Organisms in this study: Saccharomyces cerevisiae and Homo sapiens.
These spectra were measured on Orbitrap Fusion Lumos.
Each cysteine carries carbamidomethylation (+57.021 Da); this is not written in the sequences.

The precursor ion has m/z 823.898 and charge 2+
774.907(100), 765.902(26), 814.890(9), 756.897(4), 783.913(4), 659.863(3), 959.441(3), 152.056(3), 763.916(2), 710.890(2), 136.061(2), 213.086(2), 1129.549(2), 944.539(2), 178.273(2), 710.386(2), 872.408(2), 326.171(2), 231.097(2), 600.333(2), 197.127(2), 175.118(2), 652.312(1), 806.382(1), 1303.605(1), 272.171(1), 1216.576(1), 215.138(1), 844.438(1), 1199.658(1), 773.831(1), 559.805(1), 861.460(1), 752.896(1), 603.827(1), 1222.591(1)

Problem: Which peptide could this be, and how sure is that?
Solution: ETLSSGLSGIFGRS[Phospho]R [0.90] or ETLSSGLS[Phospho]GIFGRSR [0.10]
These differ only in where the modification sits.

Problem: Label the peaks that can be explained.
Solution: 175.118 (y1) | 872.408 (y7) | 959.441 (y8) | 1129.549 (y10) | 1216.576 (y11) | 1303.605 (y12) | 652.312 (y12++) | 231.097 (b2) | 861.460 (y8-H3PO4) | 559.805 (y11-H3PO4++) | 659.863 (y13-H3PO4++) | 710.386 (y14-H3PO4++) | 213.086 (b2-H2O) | 326.171 (b3-H2O) | 774.907 (precursor-H3PO4++) | 814.890 (precursor-H2O++) | 197.127 (int. TL-H2O) | 215.138 (int. TL) | 710.890 (y14-H3PO4++ iso1)

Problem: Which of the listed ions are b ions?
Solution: b2.